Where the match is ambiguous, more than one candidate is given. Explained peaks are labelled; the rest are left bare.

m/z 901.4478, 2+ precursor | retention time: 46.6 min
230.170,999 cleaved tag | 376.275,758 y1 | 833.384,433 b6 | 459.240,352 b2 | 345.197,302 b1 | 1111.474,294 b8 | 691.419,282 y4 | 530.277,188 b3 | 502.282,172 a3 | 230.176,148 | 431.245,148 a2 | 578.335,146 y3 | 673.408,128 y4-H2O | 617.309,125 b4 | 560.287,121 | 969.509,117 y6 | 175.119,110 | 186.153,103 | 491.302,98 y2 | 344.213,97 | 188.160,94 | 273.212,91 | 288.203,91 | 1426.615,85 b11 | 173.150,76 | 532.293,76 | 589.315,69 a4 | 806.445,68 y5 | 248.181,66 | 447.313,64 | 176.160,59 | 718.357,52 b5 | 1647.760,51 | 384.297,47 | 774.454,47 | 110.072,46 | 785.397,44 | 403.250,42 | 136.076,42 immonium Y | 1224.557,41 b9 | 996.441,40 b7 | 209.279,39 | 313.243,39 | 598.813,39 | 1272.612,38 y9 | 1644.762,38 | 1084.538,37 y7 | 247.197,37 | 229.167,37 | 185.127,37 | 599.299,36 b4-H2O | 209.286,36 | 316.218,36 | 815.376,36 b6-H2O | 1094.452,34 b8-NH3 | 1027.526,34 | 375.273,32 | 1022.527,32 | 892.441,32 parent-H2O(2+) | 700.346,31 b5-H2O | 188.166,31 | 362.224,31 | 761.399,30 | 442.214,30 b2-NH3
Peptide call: [+229.1629]-N[+0.9840]NASTDYDLSDK[+229.1629]
Estimated probability: 50%
Other contenders: [+229.1629]-NN[+0.9840]ASTDYDLSDK[+229.1629] - 45%
Positional isomers that this scan does not fully resolve.
Protein match: Large ribosomal subunit protein uL3 (RPL3, P39023)
Position in protein: 301-312
Protein's organism: Homo sapiens

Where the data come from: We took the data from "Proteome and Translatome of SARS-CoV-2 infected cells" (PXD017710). The material is from Homo sapiens. Sample details: run type: fraction series; material: cells; fraction: 1. The digest was prepared with trypsin. Measured on Q Exactive HF (HCD).